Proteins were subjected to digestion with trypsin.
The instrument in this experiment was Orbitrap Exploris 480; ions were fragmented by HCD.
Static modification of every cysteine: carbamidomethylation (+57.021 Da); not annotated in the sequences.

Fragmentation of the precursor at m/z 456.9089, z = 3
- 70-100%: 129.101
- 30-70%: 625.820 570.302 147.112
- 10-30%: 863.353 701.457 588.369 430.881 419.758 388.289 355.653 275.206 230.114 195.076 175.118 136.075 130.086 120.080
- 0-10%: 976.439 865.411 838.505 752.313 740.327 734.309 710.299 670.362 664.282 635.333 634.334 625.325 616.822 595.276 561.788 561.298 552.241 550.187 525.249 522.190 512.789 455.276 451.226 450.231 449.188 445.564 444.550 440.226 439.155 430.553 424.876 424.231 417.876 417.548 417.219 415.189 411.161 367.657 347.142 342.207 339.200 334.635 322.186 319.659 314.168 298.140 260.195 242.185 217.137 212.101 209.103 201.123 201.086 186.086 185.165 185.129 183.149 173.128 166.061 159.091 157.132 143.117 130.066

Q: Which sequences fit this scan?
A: TQDDAHLAELKK, probability 99%

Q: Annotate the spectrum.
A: {"129.101": "y1-H2O", "130.086": "y1-NH3", "147.112": "y1", "212.101": "b2-H2O", "230.114": "b2", "275.206": "y2", "314.168": "internal-LAE", "322.186": "internal-AHL", "334.635": "b6(2+)", "388.289": "y3", "419.758": "y7(2+)", "439.155": "internal-DDAH", "451.226": "prec-NH3(3+)", "455.276": "y8(2+)", "512.789": "y9(2+)", "561.298": "y10-H2O(2+)", "561.788": "y10-NH3(2+)", "570.302": "y10(2+)", "588.369": "y5", "625.325": "y11-H2O(2+)", "625.820": "y11-NH3(2+)", "634.334": "y11(2+)", "701.457": "y6", "838.505": "y7"}

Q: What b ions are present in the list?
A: b2 and b6.

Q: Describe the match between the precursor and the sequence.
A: m/z calculated: 456.9088. Resulting error: +0.3 ppm.

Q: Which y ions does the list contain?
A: y1, y2, y3, y5, y6, y7, y8, y9, y10 and y11.